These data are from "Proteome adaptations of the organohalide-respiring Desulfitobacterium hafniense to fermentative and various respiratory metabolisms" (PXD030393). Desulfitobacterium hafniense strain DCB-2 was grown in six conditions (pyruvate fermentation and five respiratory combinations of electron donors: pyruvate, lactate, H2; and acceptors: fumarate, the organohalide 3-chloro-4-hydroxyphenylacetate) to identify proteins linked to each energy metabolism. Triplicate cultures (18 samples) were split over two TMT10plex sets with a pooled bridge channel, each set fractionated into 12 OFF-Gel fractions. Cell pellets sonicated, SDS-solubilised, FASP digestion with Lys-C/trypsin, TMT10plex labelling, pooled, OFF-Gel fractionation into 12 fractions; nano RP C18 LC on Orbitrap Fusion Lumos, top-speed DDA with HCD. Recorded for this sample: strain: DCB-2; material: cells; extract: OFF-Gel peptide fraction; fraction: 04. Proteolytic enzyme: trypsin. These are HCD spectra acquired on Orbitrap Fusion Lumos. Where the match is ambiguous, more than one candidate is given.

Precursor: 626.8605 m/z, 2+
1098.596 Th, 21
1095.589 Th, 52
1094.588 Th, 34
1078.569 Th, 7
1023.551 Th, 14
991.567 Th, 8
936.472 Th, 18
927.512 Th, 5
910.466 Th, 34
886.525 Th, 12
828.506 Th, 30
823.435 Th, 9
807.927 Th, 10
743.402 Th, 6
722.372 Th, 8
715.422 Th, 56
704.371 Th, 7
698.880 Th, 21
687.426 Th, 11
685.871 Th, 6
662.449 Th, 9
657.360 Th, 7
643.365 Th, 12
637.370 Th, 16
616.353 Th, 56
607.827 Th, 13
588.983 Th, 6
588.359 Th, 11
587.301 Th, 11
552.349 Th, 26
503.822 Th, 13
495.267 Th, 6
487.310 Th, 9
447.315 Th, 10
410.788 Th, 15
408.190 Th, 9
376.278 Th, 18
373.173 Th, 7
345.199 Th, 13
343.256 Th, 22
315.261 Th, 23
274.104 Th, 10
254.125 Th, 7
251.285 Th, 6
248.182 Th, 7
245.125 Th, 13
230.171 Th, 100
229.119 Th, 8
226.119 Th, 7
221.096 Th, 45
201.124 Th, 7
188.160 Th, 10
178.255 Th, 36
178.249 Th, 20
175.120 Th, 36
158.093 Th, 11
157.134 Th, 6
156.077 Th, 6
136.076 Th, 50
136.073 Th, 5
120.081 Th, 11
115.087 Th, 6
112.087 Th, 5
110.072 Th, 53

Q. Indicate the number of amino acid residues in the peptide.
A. The peptide has 9 residues.

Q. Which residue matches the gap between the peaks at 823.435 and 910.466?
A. A gap of 87.031 fits serine (S), residue mass 87.032.

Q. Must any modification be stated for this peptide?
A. Yes, this peptide has a TMT 6/10/11-plex tag on the N-terminus.

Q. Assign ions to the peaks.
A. y1 (175.120); y5 (637.370); y7 (823.435); y8 (910.466); b1 (343.256); b3 (487.310); b4 (616.353); b5 (715.422); b6 (828.506); b7 (991.567); y1-NH3 (158.093); y2-NH3 (245.125); y3-NH3 (408.190); a1 (315.261); a4 (588.359); a5 (687.426); SGE internal (274.104); SGEV internal (373.173); imm R-NH3 (112.087); imm Y (136.076); whole tag (230.171)

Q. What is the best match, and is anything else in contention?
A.
1. [+229.1629]-ISGEVLYSR - almost certain

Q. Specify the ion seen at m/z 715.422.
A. It is b5 at m/z 715.422: the first 5 residues (ISGEV), charge 1+.

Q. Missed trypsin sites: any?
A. None were missed.

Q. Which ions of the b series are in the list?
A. b1, b3, b4, b5, b6 and b7.